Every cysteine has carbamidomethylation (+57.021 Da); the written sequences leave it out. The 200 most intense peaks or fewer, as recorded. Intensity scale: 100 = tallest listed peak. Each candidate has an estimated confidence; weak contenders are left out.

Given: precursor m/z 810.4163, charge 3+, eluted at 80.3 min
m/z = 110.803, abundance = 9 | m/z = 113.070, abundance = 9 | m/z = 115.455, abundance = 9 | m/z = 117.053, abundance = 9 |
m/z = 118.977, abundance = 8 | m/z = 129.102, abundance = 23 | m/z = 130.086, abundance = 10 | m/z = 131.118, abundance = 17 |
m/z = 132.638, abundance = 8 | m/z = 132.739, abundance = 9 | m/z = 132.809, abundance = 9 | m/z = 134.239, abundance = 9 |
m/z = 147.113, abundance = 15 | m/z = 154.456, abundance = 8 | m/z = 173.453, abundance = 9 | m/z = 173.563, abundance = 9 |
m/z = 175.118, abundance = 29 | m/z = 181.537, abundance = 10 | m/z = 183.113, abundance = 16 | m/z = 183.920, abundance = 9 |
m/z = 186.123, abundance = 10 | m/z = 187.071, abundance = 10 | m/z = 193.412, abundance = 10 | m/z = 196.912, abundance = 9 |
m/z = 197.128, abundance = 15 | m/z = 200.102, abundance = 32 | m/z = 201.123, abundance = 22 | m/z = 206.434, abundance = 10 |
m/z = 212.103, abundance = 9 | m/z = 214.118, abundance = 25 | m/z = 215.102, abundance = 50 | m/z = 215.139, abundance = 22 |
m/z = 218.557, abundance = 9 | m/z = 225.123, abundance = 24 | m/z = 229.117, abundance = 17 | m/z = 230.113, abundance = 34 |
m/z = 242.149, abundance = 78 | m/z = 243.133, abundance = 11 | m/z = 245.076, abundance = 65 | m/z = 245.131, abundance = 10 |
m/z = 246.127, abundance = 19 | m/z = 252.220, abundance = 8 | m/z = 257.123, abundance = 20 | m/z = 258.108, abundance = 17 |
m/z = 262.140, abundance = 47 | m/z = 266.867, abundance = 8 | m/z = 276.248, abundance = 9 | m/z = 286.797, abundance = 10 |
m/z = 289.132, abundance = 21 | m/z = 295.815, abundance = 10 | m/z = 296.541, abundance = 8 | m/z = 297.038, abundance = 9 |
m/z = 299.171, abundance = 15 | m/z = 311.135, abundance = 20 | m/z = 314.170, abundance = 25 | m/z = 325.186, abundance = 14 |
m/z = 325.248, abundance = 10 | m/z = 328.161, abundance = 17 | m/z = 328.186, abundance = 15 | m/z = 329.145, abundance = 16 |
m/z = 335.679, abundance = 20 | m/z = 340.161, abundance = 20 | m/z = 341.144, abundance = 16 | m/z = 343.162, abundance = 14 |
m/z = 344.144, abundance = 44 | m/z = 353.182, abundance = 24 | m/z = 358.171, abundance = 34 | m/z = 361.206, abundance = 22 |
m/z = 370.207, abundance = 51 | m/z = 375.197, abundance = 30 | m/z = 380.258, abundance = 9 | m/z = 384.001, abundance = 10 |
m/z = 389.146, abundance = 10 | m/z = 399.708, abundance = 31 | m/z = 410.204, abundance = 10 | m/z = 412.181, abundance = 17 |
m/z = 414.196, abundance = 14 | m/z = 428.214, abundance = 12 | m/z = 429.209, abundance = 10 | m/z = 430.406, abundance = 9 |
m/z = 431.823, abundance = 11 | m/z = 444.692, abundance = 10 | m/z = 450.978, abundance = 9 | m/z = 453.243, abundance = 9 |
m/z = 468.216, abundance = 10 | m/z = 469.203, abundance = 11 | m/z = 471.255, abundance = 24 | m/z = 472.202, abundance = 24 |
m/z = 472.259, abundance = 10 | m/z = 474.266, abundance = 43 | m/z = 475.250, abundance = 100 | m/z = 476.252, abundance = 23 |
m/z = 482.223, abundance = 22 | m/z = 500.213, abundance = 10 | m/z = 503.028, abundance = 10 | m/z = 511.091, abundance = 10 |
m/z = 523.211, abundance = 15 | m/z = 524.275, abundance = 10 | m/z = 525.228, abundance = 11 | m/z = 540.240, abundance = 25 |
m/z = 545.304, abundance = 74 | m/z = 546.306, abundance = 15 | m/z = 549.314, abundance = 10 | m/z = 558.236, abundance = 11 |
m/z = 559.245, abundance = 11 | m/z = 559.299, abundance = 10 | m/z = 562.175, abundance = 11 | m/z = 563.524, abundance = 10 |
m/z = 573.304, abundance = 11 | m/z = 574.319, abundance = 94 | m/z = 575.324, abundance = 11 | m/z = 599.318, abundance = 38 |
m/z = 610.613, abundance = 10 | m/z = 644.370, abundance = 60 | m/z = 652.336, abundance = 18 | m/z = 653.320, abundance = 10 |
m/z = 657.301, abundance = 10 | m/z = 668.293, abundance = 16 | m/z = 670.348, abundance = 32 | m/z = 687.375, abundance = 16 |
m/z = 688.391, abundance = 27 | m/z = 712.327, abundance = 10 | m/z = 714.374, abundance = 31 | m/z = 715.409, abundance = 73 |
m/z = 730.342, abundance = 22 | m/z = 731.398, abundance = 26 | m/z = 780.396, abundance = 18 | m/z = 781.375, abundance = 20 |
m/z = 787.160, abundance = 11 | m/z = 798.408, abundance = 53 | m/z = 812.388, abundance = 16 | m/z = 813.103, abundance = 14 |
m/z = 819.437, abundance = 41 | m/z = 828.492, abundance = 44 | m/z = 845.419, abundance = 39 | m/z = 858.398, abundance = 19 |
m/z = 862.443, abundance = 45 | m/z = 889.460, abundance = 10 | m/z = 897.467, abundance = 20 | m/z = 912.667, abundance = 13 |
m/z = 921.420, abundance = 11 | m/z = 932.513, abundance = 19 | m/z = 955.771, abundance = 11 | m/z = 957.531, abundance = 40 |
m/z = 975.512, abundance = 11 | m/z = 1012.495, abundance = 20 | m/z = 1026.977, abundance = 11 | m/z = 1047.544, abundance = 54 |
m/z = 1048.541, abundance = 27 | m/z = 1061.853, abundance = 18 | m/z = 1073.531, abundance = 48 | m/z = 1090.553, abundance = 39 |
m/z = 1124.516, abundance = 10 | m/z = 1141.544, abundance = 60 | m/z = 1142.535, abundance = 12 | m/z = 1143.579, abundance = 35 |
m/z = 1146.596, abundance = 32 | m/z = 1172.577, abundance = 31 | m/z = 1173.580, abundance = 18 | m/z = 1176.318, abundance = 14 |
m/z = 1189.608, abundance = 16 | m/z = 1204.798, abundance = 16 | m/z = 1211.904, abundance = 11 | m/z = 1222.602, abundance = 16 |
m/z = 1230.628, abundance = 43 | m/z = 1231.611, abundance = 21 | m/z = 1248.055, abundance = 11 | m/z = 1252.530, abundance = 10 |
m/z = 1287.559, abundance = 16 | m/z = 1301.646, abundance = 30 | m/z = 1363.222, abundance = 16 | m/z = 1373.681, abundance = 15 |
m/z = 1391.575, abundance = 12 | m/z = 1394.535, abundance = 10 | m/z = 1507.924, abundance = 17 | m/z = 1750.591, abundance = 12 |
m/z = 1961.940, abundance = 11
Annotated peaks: y(1)-H2O = 129.10; y(1)-NH3 = 130.09; y(1) = 147.11; b(2)-NH3 = 225.12; b(2) = 242.15; y(2) = 262.14; int AQV = 299.17; int VVD = 314.17; int QAQ = 328.16; int EVV = 328.19; int NVD = 329.15; int QQT-H2O = 340.16; int QVD = 343.16; int VDE = 344.14; b(3)-NH3 = 353.18; int QQT = 358.17; y(3) = 361.21; b(3) = 370.21; int AQVD = 414.20; int VNVD = 428.21; int QTQA = 429.21; b(4)-H2O = 453.24; b(4) = 471.26; int QVDE = 472.20; b(4)+i = 472.26; y(4) = 475.25; y(4)+i = 476.25; y(5) = 574.32; y(5)+i = 575.32; b(5) = 599.32; b(6)-H2O = 652.34; b(6)-NH3 = 653.32; b(6) = 670.35; y(6)-NH3 = 714.37; y(6) = 731.40; b(7)-H2O = 780.40; b(7)-NH3 = 781.38; b(7) = 798.41; y(7)-NH3 = 845.42; y(7) = 862.44; b(8) = 897.47; y(8)-H2O = 957.53; y(8) = 975.51; b(9) = 1012.50; y(9)-NH3 = 1073.53; y(9) = 1090.55; b(10)-NH3 = 1124.52; b(10) = 1141.54; y(10)-NH3 = 1172.58; y(10)-NH3+i = 1173.58; y(10) = 1189.61; b(11)-H2O = 1222.60
Best candidate: LQQTQAQVDEVVDIMR(cit)VNVDK (99%)
Mods: citrullination on R16; Calculated mass: 2428.2268 Da; Precursor mass error: +0.1 ppm; Share of listed intensity explained: 41%; Bond coverage: 19 of 20; Measured neutral mass: 2428.227 Da; Order not shown by the fragments: L1-Q2

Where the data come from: Sample organism: Homo sapiens. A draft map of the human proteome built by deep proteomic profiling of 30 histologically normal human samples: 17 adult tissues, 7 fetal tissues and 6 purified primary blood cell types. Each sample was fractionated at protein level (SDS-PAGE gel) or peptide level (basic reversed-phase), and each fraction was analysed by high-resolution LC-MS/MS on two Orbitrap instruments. Recorded for this sample: clinical group: histologically normal; time: adult; material: retina; extract: basic reversed-phase peptide fractionation; method: basic reversed-phase fractionation, LTQ Orbitrap Elite; fraction: 08. Protein digestion was performed with trypsin. Fragmentation was done with HCD.